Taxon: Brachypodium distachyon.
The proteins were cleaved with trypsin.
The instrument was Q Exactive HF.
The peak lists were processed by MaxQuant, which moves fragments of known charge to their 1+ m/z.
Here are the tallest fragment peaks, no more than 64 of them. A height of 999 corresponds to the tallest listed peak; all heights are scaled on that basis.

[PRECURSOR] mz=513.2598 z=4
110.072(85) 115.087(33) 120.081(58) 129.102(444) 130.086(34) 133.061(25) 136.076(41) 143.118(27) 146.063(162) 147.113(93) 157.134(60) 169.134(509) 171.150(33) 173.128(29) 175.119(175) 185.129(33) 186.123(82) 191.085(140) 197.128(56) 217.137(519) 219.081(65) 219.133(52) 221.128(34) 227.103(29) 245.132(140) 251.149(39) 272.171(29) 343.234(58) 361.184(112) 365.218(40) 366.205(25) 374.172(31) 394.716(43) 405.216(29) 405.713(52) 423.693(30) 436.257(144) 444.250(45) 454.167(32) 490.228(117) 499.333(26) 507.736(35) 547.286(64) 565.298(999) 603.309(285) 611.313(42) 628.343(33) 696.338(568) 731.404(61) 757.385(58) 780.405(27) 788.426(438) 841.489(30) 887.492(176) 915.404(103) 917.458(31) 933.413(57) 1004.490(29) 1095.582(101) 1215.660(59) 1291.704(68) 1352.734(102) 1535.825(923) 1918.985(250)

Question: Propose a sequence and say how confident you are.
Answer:
1. MSGGDHIHAGTVVGKLEGER (firm, 99%)

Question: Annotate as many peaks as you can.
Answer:
y7: 788.426
y5: 603.309
y19: 1918.985
y8: 887.492
y1: 175.119
a2: 191.085
y4: 490.228
y3: 361.184
y13: 1352.734
imm(H): 110.072
b2: 219.081
y6: 731.404
y12: 1215.660
y8^2: 444.250
y7^2: 394.716
y18^3: 611.313
y6^2: 366.205

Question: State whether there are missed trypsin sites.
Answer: 1 missed, following K15.

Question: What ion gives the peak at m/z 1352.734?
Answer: m/z 1352.734 is labelled y13, which refers to the last 13 residues (HAGTVVGKLEGER), charge 1+.